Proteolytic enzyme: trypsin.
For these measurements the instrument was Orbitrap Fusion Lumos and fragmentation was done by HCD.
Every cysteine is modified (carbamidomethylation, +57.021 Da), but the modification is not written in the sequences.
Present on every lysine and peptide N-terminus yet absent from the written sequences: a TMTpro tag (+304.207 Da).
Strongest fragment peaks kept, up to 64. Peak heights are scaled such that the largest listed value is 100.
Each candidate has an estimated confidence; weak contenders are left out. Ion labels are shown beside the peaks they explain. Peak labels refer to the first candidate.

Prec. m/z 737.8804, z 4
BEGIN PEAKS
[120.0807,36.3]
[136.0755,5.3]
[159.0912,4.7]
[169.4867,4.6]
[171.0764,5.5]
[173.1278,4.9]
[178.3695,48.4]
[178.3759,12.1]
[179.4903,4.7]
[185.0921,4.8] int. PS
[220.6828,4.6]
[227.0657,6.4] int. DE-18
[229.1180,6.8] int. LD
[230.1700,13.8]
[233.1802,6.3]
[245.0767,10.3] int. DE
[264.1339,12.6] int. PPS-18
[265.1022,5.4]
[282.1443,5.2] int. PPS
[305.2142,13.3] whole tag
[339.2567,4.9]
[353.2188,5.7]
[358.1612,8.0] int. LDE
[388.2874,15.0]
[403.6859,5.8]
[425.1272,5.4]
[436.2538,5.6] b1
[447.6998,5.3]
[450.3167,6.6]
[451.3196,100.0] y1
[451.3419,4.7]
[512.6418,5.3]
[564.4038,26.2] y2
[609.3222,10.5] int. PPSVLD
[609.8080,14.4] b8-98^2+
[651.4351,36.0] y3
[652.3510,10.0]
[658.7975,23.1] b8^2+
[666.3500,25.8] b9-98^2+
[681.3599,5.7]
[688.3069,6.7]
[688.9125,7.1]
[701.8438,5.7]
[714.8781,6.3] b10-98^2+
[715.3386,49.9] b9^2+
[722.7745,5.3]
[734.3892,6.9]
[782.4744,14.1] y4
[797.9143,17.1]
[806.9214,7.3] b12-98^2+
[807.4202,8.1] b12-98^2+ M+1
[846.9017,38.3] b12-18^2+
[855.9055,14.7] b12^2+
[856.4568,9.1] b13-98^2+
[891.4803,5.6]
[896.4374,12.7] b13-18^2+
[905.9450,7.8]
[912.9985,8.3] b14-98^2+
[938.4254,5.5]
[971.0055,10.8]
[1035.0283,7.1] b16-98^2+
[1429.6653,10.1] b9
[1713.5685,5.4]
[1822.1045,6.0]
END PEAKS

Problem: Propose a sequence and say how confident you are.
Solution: MS[+79.9663]LEGREELPPSVLDEMSLK
How sure: 99%

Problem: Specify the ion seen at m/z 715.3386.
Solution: Ion b9^2+ is the peak at m/z 715.3386: the first 9 residues (MSLEGREEL), charge 2+.

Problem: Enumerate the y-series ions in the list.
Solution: y1, y2, y3 and y4.

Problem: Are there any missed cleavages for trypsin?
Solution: 1 (after R6).

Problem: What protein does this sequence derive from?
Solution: Caspase-8 (Casp8, O89110), residues 187 to 206.